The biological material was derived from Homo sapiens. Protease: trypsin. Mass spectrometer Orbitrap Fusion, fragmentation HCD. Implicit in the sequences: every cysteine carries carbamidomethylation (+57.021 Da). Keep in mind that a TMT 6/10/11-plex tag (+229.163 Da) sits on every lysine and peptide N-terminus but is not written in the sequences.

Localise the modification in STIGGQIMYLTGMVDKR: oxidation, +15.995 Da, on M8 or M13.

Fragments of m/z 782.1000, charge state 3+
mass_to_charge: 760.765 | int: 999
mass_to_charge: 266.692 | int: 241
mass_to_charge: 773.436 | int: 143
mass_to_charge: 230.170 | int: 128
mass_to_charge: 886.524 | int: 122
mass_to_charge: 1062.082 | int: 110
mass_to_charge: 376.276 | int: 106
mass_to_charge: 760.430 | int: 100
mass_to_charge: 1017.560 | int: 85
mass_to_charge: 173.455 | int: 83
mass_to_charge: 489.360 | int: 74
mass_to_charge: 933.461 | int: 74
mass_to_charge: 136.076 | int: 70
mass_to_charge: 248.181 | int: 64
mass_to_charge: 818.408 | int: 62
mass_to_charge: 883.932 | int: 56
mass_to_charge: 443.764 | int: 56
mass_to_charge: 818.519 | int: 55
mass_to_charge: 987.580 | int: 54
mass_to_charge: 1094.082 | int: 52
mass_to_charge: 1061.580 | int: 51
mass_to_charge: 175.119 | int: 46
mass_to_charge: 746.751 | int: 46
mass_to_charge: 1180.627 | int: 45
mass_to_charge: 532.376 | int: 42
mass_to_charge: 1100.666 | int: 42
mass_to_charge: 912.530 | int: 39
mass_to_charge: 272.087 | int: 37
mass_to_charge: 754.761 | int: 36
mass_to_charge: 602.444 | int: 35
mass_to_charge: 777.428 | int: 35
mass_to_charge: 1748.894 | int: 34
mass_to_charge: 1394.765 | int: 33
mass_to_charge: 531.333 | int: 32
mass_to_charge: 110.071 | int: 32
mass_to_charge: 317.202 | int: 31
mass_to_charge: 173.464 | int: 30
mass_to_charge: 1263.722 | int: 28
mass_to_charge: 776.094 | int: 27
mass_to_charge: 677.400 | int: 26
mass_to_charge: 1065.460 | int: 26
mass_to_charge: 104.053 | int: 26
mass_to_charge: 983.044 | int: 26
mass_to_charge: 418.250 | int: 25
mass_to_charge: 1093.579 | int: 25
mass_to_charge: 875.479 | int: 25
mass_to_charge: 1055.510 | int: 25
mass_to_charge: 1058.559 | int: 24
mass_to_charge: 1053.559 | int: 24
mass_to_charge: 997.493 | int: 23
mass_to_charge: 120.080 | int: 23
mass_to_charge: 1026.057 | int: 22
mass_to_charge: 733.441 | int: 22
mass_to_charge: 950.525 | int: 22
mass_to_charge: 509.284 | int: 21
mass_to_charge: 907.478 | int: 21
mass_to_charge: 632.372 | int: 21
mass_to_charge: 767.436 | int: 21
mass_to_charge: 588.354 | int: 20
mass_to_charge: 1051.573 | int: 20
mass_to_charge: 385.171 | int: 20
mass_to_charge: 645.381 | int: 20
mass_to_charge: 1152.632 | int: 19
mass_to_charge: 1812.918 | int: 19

Position of the modification: M13. Written out: STIGGQIMYLTGM(ox)VDKR. Checked against y6 at 950.525, b9 at 1180.627 and b11 at 1394.765: M13 fits, no fit for M8.

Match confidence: 99%
Matched peaks:
175.119 y1
532.376 y2
266.692 y2^2
950.525 y6
1051.573 y7
907.478 y14^2
317.202 b1
418.250 b2
531.333 b3
588.354 b4
645.381 b5
773.436 b6
886.524 b7
1017.560 b8
1180.627 b9
1394.765 b11
1812.918 b15
987.580 y7-64
1100.666 y8-64
1263.722 y9-64
777.428 y11-18^2
875.479 y14-64^2
1152.632 a9
760.765 precursor-64^3
776.094 precursor-18^3
104.053 immonium M
136.076 immonium Y
230.170 intact tag